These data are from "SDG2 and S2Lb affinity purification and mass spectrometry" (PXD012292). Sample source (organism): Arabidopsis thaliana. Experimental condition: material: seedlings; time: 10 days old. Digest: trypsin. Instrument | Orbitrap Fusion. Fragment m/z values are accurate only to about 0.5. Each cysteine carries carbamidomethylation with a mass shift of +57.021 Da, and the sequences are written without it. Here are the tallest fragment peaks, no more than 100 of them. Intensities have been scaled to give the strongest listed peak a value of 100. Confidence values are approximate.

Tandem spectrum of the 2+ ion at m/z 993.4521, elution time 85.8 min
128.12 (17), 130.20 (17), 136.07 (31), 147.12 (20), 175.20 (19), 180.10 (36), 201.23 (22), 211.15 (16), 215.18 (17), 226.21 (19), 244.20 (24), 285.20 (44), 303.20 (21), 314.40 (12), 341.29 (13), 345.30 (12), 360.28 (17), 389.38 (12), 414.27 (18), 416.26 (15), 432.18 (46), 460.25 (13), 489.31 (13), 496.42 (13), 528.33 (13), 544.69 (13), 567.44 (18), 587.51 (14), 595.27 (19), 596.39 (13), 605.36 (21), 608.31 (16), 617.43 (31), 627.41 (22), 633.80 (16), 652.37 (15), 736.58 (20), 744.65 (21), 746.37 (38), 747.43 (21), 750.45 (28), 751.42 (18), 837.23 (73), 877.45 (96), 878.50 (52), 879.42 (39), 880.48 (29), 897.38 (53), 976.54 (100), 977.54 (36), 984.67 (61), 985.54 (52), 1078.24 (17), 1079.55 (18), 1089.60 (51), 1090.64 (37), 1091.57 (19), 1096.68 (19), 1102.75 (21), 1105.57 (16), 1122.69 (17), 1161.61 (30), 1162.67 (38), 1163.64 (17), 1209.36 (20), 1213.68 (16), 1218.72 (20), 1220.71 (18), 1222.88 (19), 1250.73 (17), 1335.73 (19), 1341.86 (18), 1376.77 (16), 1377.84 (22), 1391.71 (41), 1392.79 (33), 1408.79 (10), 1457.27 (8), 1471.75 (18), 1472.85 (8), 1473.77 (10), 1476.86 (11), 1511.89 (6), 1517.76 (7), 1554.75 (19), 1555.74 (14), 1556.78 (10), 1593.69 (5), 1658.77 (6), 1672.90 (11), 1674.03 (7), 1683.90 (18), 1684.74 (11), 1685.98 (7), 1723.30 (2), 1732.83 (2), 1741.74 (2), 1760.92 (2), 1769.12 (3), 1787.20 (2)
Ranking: {"[Acetyl]-LM[Oxidation]EYGNMLVMEQENVK": "medium"}
Neutral mass: 1984.890 Da
Annotation: y(1) 147.12, y(3) 360.28, y(4) 489.31, y(5) 617.43, y(6) 746.37, y(7) 877.45, y(8) 976.54, y(9) 1089.60, y(10) 1220.71, y(12) 1391.71, y(13) 1554.75, y(14) 1683.90, b(2) 303.20, b(3) 432.18, b(4) 595.27, b(5) 652.37, b(7) 897.38, y(1)-NH3 130.20, b(2)-H2O 285.20, b(3)-H2O 414.27, a(1) 128.12, prec-H2O^2 984.67, imm. Y 136.07, y(6) M+1 747.43, y(7) M+1 878.50, y(8) M+1 977.54, y(9) M+1 1090.64, y(12) M+1 1392.79, y(13) M+1 1555.74, y(14) M+1 1684.74